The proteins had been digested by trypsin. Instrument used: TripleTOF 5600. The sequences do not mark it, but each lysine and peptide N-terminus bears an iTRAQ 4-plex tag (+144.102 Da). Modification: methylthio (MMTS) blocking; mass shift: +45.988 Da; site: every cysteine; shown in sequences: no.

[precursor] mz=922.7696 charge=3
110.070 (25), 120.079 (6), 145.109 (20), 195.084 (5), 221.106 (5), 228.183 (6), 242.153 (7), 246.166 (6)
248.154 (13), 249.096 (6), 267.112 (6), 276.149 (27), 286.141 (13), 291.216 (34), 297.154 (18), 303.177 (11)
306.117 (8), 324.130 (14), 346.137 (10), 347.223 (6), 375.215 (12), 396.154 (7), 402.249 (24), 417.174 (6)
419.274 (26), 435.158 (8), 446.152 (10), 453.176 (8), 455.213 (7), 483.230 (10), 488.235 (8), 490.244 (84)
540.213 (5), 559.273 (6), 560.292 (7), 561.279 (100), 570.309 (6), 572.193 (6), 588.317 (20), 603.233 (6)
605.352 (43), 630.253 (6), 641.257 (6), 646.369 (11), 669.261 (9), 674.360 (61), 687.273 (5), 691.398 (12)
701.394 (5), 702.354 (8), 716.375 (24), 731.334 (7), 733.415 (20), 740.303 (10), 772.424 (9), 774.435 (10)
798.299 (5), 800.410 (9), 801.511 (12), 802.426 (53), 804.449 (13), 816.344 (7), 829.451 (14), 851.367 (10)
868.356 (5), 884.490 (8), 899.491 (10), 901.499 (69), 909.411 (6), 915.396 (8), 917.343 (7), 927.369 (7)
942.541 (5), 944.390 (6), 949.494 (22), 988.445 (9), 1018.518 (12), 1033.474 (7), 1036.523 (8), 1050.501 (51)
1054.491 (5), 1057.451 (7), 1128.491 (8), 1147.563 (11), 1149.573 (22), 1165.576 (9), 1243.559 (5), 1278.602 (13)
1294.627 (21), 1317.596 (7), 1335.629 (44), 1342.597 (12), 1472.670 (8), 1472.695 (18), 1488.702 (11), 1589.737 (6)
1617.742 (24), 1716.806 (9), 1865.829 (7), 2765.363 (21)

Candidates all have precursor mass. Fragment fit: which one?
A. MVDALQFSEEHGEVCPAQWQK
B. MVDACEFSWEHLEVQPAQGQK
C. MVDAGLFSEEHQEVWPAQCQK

A: MVDALQFSEEHGEVCPAQWQK. Matches among the b and y ions: 27 for A, 6 for B and 12 for C.

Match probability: 99%
Fragment assignments: {"y1": 291.216, "y2": 419.274, "y3": 605.352, "y3^2": 303.177, "y4": 733.415, "y5": 804.449, "y6": 901.499, "y7": 1050.501, "y8": 1149.573, "y9": 1278.602, "y10": 1335.629, "y11": 1472.695, "y14^2": 909.411, "b1": 276.149, "b2": 375.215, "b3": 490.244, "b4": 561.279, "b5": 674.360, "b6": 802.426, "b7": 949.494, "b8": 1036.523, "b9": 1165.576, "b10": 1294.627, "b12": 1488.702, "b13": 1617.742, "b14": 1716.806, "b15": 1865.829, "y2-NH3": 402.249, "y3-NH3": 588.317, "y4-NH3": 716.375, "y6-NH3": 884.490, "y7-NH3": 1033.474, "y10-H2O": 1317.596, "b8-H2O": 1018.518, "b9-H2O": 1147.563, "a1": 248.154, "a2": 347.223, "a5": 646.369, "a6": 774.435, "a13": 1589.737, "internal VDA": 286.141, "internal PAQ": 297.154, "internal EHG-H2O": 306.117, "internal EHG": 324.130, "internal EEH": 396.154, "internal CPAQ": 446.152, "internal EEHG": 453.176, "immonium H": 110.070, "immonium F": 120.079, "intact tag": 145.109}